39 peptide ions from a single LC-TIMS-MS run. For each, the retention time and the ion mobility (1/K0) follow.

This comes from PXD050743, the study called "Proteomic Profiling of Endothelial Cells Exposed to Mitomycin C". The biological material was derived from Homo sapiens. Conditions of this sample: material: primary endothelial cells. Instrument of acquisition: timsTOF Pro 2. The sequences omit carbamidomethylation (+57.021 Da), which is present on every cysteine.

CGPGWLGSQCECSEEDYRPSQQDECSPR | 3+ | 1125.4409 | 25.2 min | 1.056
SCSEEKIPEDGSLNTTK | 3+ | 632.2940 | 14.0 min | 0.909
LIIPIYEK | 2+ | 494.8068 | 41.2 min | 0.835
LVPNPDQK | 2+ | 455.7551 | 10.4 min | 0.799
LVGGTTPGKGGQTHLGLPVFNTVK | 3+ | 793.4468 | 38.4 min | 1.055
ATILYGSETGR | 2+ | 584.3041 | 17.7 min | 0.909
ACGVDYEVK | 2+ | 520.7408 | 13.0 min | 0.864
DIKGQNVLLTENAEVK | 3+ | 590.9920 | 27.3 min | 0.895
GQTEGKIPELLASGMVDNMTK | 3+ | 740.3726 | 47.8 min | 1.032
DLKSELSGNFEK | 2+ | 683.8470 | 28.5 min | 0.971
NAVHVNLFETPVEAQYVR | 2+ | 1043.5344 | 44.2 min | 1.187
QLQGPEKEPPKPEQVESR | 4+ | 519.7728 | 11.9 min | 0.843
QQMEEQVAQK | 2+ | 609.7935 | 8.2 min | 0.938
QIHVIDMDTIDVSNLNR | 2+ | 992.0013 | 43.6 min | 1.171
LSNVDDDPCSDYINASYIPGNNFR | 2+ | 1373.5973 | 43.9 min | 1.315
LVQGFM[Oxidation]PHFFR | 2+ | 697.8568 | 37.7 min | 1.015
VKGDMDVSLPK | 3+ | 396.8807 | 20.1 min | 0.736
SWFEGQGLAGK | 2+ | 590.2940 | 30.7 min | 0.921
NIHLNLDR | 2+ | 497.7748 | 18.9 min | 0.867
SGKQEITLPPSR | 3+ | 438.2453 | 15.6 min | 0.731
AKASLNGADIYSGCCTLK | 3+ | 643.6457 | 23.3 min | 0.898
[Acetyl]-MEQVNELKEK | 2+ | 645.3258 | 23.2 min | 0.965
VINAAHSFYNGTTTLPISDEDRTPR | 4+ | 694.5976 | 33.6 min | 0.944
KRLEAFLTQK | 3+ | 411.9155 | 16.5 min | 0.754
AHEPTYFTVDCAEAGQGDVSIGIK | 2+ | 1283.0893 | 39.6 min | 1.310
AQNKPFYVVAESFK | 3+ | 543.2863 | 37.0 min | 0.835
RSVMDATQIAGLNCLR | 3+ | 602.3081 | 38.7 min | 0.814
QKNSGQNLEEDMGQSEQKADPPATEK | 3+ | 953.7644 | 14.2 min | 1.091
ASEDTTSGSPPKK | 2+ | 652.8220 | 5.4 min | 0.927
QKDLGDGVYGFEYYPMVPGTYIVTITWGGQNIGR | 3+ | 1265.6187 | 61.6 min | 1.161
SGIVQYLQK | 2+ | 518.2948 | 27.0 min | 0.846
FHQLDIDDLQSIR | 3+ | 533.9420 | 39.6 min | 0.822
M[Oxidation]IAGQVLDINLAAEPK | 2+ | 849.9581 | 45.8 min | 1.117
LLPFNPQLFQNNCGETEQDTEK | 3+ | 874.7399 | 51.9 min | 0.977
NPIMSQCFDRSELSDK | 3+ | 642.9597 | 25.5 min | 0.859
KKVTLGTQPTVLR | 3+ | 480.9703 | 15.9 min | 0.837
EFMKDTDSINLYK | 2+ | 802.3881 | 29.2 min | 1.091
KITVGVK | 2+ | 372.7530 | 9.5 min | 0.744
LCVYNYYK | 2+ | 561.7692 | 24.0 min | 0.909